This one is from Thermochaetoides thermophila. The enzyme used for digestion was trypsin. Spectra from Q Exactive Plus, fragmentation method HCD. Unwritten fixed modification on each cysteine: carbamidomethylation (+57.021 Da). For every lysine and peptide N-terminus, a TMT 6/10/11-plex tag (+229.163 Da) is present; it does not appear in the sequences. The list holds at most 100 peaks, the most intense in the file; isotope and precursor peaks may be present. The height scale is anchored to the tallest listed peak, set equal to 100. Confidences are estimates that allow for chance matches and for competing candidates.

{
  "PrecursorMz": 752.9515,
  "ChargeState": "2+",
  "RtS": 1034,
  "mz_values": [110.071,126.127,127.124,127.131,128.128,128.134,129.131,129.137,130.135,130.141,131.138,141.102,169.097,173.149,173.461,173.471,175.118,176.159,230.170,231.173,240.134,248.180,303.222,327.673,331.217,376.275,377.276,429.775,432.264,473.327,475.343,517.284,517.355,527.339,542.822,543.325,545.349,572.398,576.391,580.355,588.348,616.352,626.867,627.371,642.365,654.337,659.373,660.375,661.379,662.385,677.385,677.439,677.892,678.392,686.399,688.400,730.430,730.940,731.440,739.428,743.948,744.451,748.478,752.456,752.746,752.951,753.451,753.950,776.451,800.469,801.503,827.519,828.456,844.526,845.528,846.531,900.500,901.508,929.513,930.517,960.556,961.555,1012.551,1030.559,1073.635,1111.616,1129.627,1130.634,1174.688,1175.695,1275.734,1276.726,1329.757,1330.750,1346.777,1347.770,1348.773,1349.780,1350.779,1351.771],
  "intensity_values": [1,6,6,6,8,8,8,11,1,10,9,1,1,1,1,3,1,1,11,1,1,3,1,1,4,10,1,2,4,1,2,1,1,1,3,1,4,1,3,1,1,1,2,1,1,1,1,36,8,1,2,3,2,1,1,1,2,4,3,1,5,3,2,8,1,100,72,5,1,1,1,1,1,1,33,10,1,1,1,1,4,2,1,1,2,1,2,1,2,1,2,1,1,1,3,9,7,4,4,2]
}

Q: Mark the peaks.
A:
126.127 → tag reporter
127.124 → tag reporter
127.131 → tag reporter
128.128 → tag reporter
128.134 → tag reporter
129.131 → tag reporter
129.137 → tag reporter
130.135 → tag reporter
130.141 → tag reporter
131.138 → tag reporter
141.102 → internal PA-CO
169.097 → internal PA
230.170 → tag ion
231.173 → tag ion 13C
303.222 → a1
331.217 → b1
376.275 → y1
377.276 → y1 13C
432.264 → b2
475.343 → y2
517.355 → a3
527.339 → b3-H2O
545.349 → b3
576.391 → y3
642.365 → b4-H2O
660.375 → b4
661.379 → b4 13C
662.385 → b4 13C2
677.439 → y4
743.948 → p-H2O²⁺
744.451 → p-H2O²⁺ 13C
748.478 → y5
752.951 → p²⁺
753.451 → p²⁺ 13C
753.950 → p²⁺ 13C2
827.519 → y6-H2O
845.528 → y6
846.531 → y6 13C
929.513 → b7
930.517 → b7 13C
960.556 → y7
961.555 → y7 13C
1012.551 → b8-H2O
1030.559 → b8
1073.635 → y8
1111.616 → b9-H2O
1129.627 → b9
1130.634 → b9 13C
1174.688 → y9
1175.695 → y9 13C

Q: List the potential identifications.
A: TTLDPATTVK (prob. 99%)

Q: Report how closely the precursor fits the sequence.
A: The calculated m/z comes out at 752.9530, for an error of -2.0 ppm.

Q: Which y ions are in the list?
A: y1, y2, y3, y4, y5, y6, y7, y8 and y9.

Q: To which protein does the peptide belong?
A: R3H domain-containing protein (CTHT_0052000, G0SDJ4, Chaetomium thermophilum), residues 31 to 40.

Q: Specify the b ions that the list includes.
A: b1, b2, b3, b4, b7, b8 and b9.